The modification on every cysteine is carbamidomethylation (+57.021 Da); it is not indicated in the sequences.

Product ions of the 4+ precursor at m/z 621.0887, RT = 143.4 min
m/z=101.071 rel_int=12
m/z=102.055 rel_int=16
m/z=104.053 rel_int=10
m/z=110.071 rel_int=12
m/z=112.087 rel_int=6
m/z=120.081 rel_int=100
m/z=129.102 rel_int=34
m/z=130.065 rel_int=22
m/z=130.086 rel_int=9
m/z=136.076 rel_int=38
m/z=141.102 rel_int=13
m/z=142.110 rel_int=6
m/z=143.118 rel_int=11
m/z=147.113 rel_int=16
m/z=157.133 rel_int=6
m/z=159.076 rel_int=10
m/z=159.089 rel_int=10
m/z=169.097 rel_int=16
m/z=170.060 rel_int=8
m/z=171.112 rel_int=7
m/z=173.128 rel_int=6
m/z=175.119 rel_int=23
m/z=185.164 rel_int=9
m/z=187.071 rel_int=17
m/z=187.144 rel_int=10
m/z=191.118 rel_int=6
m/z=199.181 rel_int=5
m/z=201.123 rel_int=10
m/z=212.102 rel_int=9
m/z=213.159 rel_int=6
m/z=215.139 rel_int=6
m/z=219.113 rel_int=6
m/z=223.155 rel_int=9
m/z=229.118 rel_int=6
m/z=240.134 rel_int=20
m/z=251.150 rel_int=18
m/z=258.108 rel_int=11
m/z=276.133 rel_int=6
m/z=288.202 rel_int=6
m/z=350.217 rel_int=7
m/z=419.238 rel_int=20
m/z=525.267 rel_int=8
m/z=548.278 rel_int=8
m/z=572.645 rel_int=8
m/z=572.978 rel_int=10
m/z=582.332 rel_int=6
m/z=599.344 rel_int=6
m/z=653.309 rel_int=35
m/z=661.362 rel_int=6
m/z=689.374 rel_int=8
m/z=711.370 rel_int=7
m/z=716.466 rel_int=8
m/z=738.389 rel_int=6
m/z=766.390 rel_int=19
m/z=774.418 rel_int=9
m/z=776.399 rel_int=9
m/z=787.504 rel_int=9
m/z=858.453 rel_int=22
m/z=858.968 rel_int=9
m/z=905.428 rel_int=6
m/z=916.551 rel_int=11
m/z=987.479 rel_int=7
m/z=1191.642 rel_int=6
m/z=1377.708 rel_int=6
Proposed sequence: HLVMGDIPAAVN[Deamidated]AFQEAASLLGKK - uncertain or HLVMGDIPAAVNAFQ[Deamidated]EAASLLGKK - outside chance
Organism: Homo sapiens
Annotated peaks for the leading candidate: y1 (147.11), y7 (716.47), y8 (787.50), y9 (916.55), y13^2+ (689.37), y15^2+ (774.42), y17^2+ (858.45), y17^3+ (572.65), y21^3+ (711.37), b2 (251.15), b3 (350.22), b6 (653.31), b7 (766.39), y1-H2O (129.10), y1-NH3 (130.09), a2 (223.16), internal PAA (240.13), internal PAAVN[Deamidated]A (525.27), imm. Q (101.07), imm. E (102.06), imm. M (104.05), imm. H (110.07), imm. F (120.08), y17^3+ iso1 (572.98)

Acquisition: The sample under study is from Homo sapiens. Experimental condition: strain: primary erythroid progenitor (CFU-E) cells; material: whole cell lysate; clinical group: healthy donor; treatment: unstimulated, growth factor deprived; method: label-free LC-MS/MS, Q Exactive. The proteins were cleaved with trypsin. Precursors were fragmented using HCD.